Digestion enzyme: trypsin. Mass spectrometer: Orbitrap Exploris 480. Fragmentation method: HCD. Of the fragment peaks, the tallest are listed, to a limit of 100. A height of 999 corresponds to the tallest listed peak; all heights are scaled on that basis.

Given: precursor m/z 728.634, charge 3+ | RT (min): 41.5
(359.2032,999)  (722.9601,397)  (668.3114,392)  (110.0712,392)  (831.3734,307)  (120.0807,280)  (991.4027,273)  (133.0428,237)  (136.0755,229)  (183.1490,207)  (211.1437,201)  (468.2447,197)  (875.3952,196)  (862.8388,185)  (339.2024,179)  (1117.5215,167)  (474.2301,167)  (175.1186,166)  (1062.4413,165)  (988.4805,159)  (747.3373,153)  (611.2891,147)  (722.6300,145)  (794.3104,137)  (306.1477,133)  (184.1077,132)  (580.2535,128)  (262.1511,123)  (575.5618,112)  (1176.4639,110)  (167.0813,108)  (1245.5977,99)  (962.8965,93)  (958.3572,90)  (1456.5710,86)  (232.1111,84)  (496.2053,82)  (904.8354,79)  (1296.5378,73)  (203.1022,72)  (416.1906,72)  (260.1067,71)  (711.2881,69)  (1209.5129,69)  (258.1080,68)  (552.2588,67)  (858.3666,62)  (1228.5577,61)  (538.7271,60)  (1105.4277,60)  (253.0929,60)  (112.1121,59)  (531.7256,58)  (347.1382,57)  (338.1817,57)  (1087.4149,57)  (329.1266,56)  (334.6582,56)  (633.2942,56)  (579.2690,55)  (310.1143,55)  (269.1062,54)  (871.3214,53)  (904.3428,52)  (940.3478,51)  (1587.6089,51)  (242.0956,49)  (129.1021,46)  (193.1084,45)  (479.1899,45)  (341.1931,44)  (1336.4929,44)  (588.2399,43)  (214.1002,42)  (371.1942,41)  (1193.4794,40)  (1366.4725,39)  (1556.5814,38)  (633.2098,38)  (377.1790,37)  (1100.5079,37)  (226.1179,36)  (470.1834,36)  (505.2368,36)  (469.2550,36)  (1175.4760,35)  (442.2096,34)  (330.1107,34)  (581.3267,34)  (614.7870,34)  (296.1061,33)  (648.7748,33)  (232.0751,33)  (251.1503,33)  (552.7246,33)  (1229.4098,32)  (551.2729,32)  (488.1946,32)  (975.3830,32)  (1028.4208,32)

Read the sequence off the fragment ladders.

Precursor m/z 728.634 at 3+ works out to 2182.880 Da neutral mass.

The y series is read from the C-terminus and starts from water plus a proton (19.018):
y1 175.1186: +156.1008 = R
y2 262.1511: +87.0325 = S
y3 359.2032: +97.0521 = P
y4 474.2301: +115.0269 = D
y5 611.2891: +137.0590 = H
y6 668.3114: +57.0223 = G
y7 831.3734: +163.0620 = Y
y8 991.4027: +160.0293 = C(+57.02)
y9 1062.4413: +71.0386 = A
y10 1209.5129: +147.0716 = F
y11 1296.5378: +87.0249 = S
y12 1456.5710: +160.0332 = C(+57.02)
y13 1587.6089: +131.0379 = M
Delta mass, final y ion to intact peptide (MH+): 596.28 = residues left unassigned

With a proton (1.007) as the starting point, the b ladder from the N-terminus reads:
b2 260.1067: +259.0994 = a gap (could be C(+57.02) + V, or M + Q, in either order)
b3 347.1382: +87.0315 = S
b 975.3830: +628.2448 = residues left unassigned
b 1193.4794: +218.0964 = a gap (could be A + F, in either order)

Between the cleavages of b 347.1382 and y 1587.6089, by the precursor mass: 250.15 = a gap (could be H + L/I, in either order)

The steps fix [259.0994 Da]S[250.15 Da]MC[Carbamidomethyl]SFAC[Carbamidomethyl]YGHDPSR, where a mass stands for residues that they leave open.

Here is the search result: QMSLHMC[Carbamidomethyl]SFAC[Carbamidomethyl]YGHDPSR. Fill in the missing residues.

QM weighs 259.099, for the gap of 259.0994.
LH weighs 250.143, for the gap of 250.15.
The whole peptide comes to 2182.881 Da, against 2182.880 measured.

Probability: 99%
Fragment assignments: 110.0712 imm(H) | 120.0807 imm(F) | 133.0428 imm(C(cam)) | 136.0755 imm(Y) | 175.1186 y1 | 232.0751 internal AC[Carbamidomethyl] | 232.1111 a2 | 242.0956 b2-H2O | 251.1503 internal LH | 253.0929 internal HD | 260.1067 b2 | 262.1511 y2 | 269.1062 internal HM | 306.1477 y5++ | 310.1143 internal GHD | 329.1266 b3-H2O | 330.1107 b3-NH3 | 334.6582 y6++ | 338.1817 internal SLH | 341.1931 y3-H2O | 347.1382 b3 | 359.2032 y3 | 416.1906 y7++ | 442.2096 b4-H2O | 474.2301 y4 | 479.1899 b8-H2O++ | 488.1946 b8++ | 496.2053 y8++ | 531.7256 y9++ | 552.7246 b9-H2O++ | 579.2690 b5-H2O | 580.2535 b5-NH3 | 588.2399 b10-H2O++ | 611.2891 y5 | 648.7748 y11++ | 668.3114 y6 | 711.2881 b6-NH3 | 722.6300 parent-H2O+++ | 722.9601 parent-NH3+++ | 794.3104 y13++ | 831.3734 y7 | 862.8388 y14++ | 871.3214 b7-NH3 | 904.3428 b15-H2O++ | 904.8354 b15-NH3++ | 958.3572 b8-NH3 | 962.8965 y16++ | 975.3830 b8 | 991.4027 y8 | 1028.4208 y17++ | 1062.4413 y9 | 1105.4277 b9-NH3 | 1175.4760 b10-H2O | 1176.4639 b10-NH3 | 1193.4794 b10 | 1209.5129 y10 | 1296.5378 y11 | 1336.4929 b11-NH3 | 1456.5710 y12 | 1556.5814 b13-NH3 | 1587.6089 y13